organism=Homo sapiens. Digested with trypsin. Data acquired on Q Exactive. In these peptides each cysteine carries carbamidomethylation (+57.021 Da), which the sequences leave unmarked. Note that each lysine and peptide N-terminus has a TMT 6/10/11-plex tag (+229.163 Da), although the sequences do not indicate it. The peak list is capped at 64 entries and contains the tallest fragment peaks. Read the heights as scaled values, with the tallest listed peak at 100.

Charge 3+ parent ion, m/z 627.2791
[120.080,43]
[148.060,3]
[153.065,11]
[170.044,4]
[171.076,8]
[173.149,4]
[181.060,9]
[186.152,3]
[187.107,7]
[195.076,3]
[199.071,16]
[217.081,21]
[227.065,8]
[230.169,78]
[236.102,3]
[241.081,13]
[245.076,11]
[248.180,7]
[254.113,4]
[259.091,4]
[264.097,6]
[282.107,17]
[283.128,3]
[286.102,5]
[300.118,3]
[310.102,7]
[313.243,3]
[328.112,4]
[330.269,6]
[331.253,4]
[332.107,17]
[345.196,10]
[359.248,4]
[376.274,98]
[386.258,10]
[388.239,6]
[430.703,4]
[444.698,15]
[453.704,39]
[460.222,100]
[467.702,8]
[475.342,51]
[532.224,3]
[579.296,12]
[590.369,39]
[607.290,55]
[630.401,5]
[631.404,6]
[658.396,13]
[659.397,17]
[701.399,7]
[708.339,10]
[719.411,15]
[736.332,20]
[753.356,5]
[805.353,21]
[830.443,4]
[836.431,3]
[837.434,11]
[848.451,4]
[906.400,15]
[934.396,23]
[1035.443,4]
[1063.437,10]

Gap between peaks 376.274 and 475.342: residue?
With a residue mass of 99.068, valine (V) matches the gap of 99.068.

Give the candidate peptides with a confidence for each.
DDFES(ph)EEEDVK
Assignment confidence: secure
Runners-up: none

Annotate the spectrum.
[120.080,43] imm F
[148.060,3] ?
[153.065,11] ?
[170.044,4] ?
[171.076,8] ?
[173.149,4] ?
[181.060,9] ?
[186.152,3] ?
[187.107,7] ?
[195.076,3] ?
[199.071,16] ?
[217.081,21] int. ED-CO
[227.065,8] int. ED-H2O
[230.169,78] tag ion
[236.102,3] ?
[241.081,13] int. EE-H2O
[245.076,11] int. ED
[248.180,7] ?
[254.113,4] ?
[259.091,4] int. EE
[264.097,6] ?
[282.107,17] ?
[283.128,3] ?
[286.102,5] ?
[300.118,3] ?
[310.102,7] ?
[313.243,3] ?
[328.112,4] ?
[330.269,6] ?
[331.253,4] ?
[332.107,17] ?
[345.196,10] b1
[359.248,4] y1-NH3
[376.274,98] y1
[386.258,10] ?
[388.239,6] ?
[430.703,4] ?
[444.698,15] ?
[453.704,39] ?
[460.222,100] b2
[467.702,8] ?
[475.342,51] y2
[532.224,3] ?
[579.296,12] a3
[590.369,39] y3
[607.290,55] b3
[630.401,5] ?
[631.404,6] ?
[658.396,13] ?
[659.397,17] ?
[701.399,7] y4-H2O
[708.339,10] a4
[719.411,15] y4
[736.332,20] b4
[753.356,5] ?
[805.353,21] b5-H3PO4
[830.443,4] y5-H2O
[836.431,3] ?
[837.434,11] ?
[848.451,4] y5
[906.400,15] ?
[934.396,23] b6-H3PO4
[1035.443,4] ?
[1063.437,10] b7-H3PO4

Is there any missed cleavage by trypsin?
Count: 0.

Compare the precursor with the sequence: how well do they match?
-1.2 ppm, based on a calculated m/z of 627.2799.